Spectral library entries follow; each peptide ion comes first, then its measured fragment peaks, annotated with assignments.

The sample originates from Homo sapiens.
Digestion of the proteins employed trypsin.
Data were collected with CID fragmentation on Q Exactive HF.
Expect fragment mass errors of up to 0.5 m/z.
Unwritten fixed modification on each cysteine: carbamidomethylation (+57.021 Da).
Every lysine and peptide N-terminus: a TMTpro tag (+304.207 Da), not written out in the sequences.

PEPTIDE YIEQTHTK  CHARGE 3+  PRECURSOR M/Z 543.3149
307.32	1	?
321.21	6	?
336.30	3	?
345.24	2	y3++
386.86	1	?
395.79	1	?
435.28	1	?
442.12	2	?
443.09	1	?
450.54	2	?
451.31	8	y1
468.27	1	?
490.82	1	?
498.25	1	?
505.17	1	?
507.45	2	?
508.40	5	?
511.29	2	?
511.91	2	?
516.62	2	?
521.63	2	?
522.80	1	?
524.59	2	?
525.27	5	?
526.17	2	?
528.65	100	?
529.61	4	?
530.23	1	?
531.50	5	?
534.49	5	?
537.40	23	parent-H2O+++
552.31	7	y2
553.33	1	?
566.48	1	?
580.53	1	?
581.31	2	b2
589.48	4	b7++
671.41	1	?
689.37	2	y3
710.34	3	b3
726.21	1	?
727.15	2	?
728.08	2	?
734.11	3	?
735.10	2	?
736.03	8	?
736.89	3	?
737.55	4	?
822.82	2	?
838.45	2	b4
939.48	3	b5
940.50	1	b5 isotope
Confidence in the match: 0.99

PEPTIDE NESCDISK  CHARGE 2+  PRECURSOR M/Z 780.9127
230.11	6	?
419.25	9	b1
451.34	23	y1
520.28	8	a2 or y2-H2O
538.32	43	y2
539.30	6	y2 isotope
548.34	26	b2
554.32	12	?
571.39	6	?
595.36	6	?
600.84	8	?
635.32	10	b3
650.45	7	?
651.40	73	y3
652.27	8	y3 isotope
696.39	7	?
697.54	7	?
718.67	7	?
727.39	10	?
728.37	49	?
735.25	10	?
741.08	10	?
748.00	9	?
748.95	27	?
750.07	8	?
754.28	8	?
757.99	8	?
760.30	7	?
763.12	21	?
764.16	11	?
766.33	12	y4
772.15	66	parent-H2O++
811.15	6	?
900.42	7	?
901.37	8	?
910.34	99	b5
911.38	12	b5 isotope
926.43	9	y5
1013.49	27	y6
1014.55	8	y6 isotope
1023.48	33	b6
1024.37	6	b6 isotope
1091.69	6	?
1092.83	14	?
1093.74	8	?
1110.50	17	b7
1124.55	7	y7-H2O
1140.43	7	?
1141.51	6	?
1142.55	20	y7
1256.59	8	?
1331.61	26	?
1385.69	7	?
1386.69	9	?
1387.69	6	?
1388.62	8	?
1399.68	10	?
1400.69	58	?
1401.68	27	?
1402.67	31	?
1403.66	100	?
1404.69	44	?
1405.66	79	?
1406.66	25	?
Confidence in the match: 0.99

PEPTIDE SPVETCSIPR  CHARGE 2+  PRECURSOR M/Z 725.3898
221.47	10	?
272.13	11	y2
305.44	11	?
321.24	11	?
333.23	16	?
363.29	6	?
364.24	8	a1
377.12	6	?
385.24	7	y3
387.38	9	?
391.23	6	?
392.17	15	b1
404.23	9	?
406.25	9	?
427.30	6	?
462.46	7	?
484.39	7	?
515.40	7	?
519.53	6	?
521.29	10	?
532.38	8	?
533.33	8	?
534.35	11	?
547.53	6	?
563.37	12	?
568.26	9	?
576.80	6	?
588.21	8	b3
614.28	7	y5-H2O
650.31	11	?
667.38	7	?
669.37	6	?
682.28	6	?
684.69	12	?
692.66	13	?
695.47	6	?
697.35	20	?
703.52	6	?
707.47	100	?
708.20	34	?
708.97	6	?
710.58	15	?
716.27	6	?
717.34	22	b4
733.22	14	y6
818.49	12	b5
904.51	8	?
960.50	6	b6-H2O
1008.55	6	?
1058.53	56	y9
1059.44	18	y9 isotope
1160.60	9	b8-H2O
1220.45	8	?
1221.61	6	?
1274.56	7	?
1288.56	8	?
1289.65	25	?
1290.77	11	?
1291.62	12	?
1292.65	25	?
1293.60	37	?
1294.74	24	?
1295.68	21	?
1296.63	11	?
Confidence in the match: 0.99

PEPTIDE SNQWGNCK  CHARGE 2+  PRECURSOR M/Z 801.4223
392.29	10	b1
451.35	21	y1
506.29	13	b2
523.34	6	?
606.37	7	a3
611.33	22	y2
623.43	4	?
634.35	34	b3
635.24	4	b3 isotope
642.49	7	?
682.35	4	?
686.89	6	?
725.33	17	y3
726.35	5	y3 isotope
737.48	4	?
738.85	6	?
740.96	5	?
747.15	5	?
749.20	5	?
755.64	5	?
756.48	4	?
757.34	5	?
765.35	5	y4-NH3
766.42	5	?
768.49	5	?
769.52	31	?
770.79	5	?
771.65	5	?
778.75	7	?
782.38	59	y4
783.48	45	?
784.34	10	?
792.83	100	parent-H2O++
820.47	26	b4
877.42	13	b5
968.52	44	y5
969.46	9	y5 isotope
991.46	21	b6
992.54	5	b6 isotope
1079.53	7	y6-NH3
1096.52	9	y6
1123.43	5	a7
1151.54	15	b7
1169.53	8	?
1210.60	17	y7
1297.64	11	?
1369.68	6	?
1370.69	5	?
1372.65	19	?
1373.59	7	?
1424.68	8	?
1425.69	5	?
1426.65	6	?
1427.66	9	?
1428.65	6	?
1429.66	9	?
1440.71	16	?
1441.71	56	?
1442.69	31	?
1443.67	32	?
1444.69	76	?
1445.69	39	?
1446.68	72	?
1447.68	26	?
Confidence in the match: 0.99

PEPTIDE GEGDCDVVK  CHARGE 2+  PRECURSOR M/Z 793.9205
414.29	5	?
442.31	18	?
451.32	31	y1
491.24	6	b2
522.34	10	?
550.36	9	y2
570.35	34	?
635.43	15	?
642.02	7	?
649.49	21	y3
663.32	22	b4
686.48	5	?
687.51	5	?
699.65	5	?
740.94	5	?
748.48	12	?
749.44	5	?
751.33	5	?
752.64	6	?
753.62	4	?
759.08	24	?
760.10	5	?
761.04	5	?
762.01	51	?
763.17	11	?
764.27	10	?
766.42	8	?
767.54	7	?
768.46	4	?
770.73	6	?
772.07	6	?
773.04	5	?
776.44	26	?
777.44	7	?
782.36	7	?
785.00	31	parent-H2O++
786.05	100	?
819.60	5	?
839.37	11	?
924.50	19	y5
925.55	7	y5 isotope
938.36	26	b6
939.31	6	b6 isotope
952.56	10	?
1017.66	47	?
1018.65	8	?
1037.51	12	b7
1065.65	8	?
1096.51	7	y7
1128.62	6	?
1136.56	29	b8
1137.58	7	b8 isotope
1145.74	11	?
1282.68	5	?
1311.65	8	?
1357.68	9	?
1425.75	4	?
1426.79	31	?
1427.75	12	?
1428.69	13	?
1429.72	27	?
1430.74	14	?
1431.74	26	?
1432.73	12	?
Confidence in the match: 0.99